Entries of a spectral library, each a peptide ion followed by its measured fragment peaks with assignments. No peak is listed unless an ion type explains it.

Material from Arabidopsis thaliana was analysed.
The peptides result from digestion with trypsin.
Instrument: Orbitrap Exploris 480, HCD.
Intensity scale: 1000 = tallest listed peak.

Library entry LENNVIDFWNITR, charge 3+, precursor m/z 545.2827
[120.081, 772] "Imm-F"
[159.092, 956] "Imm-W"
[175.119, 188] "y1"
[186.124, 48] "y3-H2O 2+"
[200.141, 35] "int. NI-CO"
[201.099, 59] "int. NN-CO"
[214.119, 39] "int. NV"
[215.140, 194] "a2"
[228.136, 48] "int. NI"
[229.095, 178] "int. NN"
[229.118, 56] "int. ID"
[243.136, 131] "b2"
[259.141, 56] "y2-NH3"
[276.168, 224] "y2"
[301.131, 62] "int. WN"
[306.162, 42] "int. FW-CO"
[328.163, 194] "int. NNV"
[334.158, 41] "int. FW"
[336.678, 144] "y5-NH3 2+"
[340.127, 43] "int. ENN-H2O"
[357.177, 90] "b3"
[358.138, 43] "int. ENN"
[389.252, 240] "y3"
[443.227, 54] "a4"
[454.195, 86] "b4-NH3"
[457.207, 100] "int. ENNV"
[471.222, 314] "b4"
[486.269, 107] "y4-NH3"
[503.295, 1000] "y4"
[542.296, 139] "a5"
[553.262, 161] "b5-NH3"
[570.289, 379] "b5"
[672.348, 60] "y5-NH3"
[683.381, 42] "b6"
[689.375, 590] "y5"
[798.406, 52] "b7"
[836.443, 334] "y6"
[934.450, 55] "y7-NH3"
[951.471, 594] "y7"
[1064.560, 105] "y8"
Confidence: 99%

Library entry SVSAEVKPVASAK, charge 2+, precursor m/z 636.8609
[129.103, 365] "y1-H2O"
[130.087, 115] "y1-NH3"
[131.082, 44] "int. SA-CO"
[147.113, 217] "y1"
[159.077, 121] "int. SA"
[159.113, 1000] "a2"
[187.108, 465] "b2"
[218.151, 76] "y2"
[228.172, 54] "int. VK"
[256.130, 145] "b3-H2O"
[274.141, 150] "b3"
[288.120, 182] "int. SAE"
[305.184, 93] "y3"
[327.168, 138] "b4-H2O"
[345.178, 43] "b4"
[376.220, 99] "y4"
[387.189, 98] "int. VSAE"
[426.235, 50] "int. PVASA"
[446.227, 51] "a5"
[455.772, 94] "y9-H2O 2+"
[456.212, 115] "b5-H2O"
[474.221, 111] "b5"
[500.298, 129] "y10 2+"
[543.813, 738] "y11 2+"
[554.332, 49] "y6-H2O"
[572.342, 740] "y6"
[593.348, 87] "y12 2+"
[627.857, 75] "parent-H2O 2+"
[700.436, 353] "y7"
[799.507, 351] "y8"
[910.541, 83] "y9-H2O"
[928.551, 284] "y9"
[999.586, 161] "y10"
[1086.619, 588] "y11"
Confidence: 99%

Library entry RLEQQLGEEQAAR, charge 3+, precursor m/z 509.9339
[175.119, 198] "y1"
[246.157, 115] "y2"
[264.151, 86] "b4 2+"
[270.194, 242] "b2"
[317.195, 124] "y3"
[399.236, 251] "b3"
[445.253, 158] "y4"
[527.297, 382] "b4"
[574.297, 340] "y5"
[627.360, 193] "a5"
[655.355, 758] "b5"
[703.339, 177] "y6"
[742.357, 83] "y7-H2O"
[743.334, 69] "y7-NH3"
[760.361, 1000] "y7"
[873.448, 263] "y8"
Confidence: 99%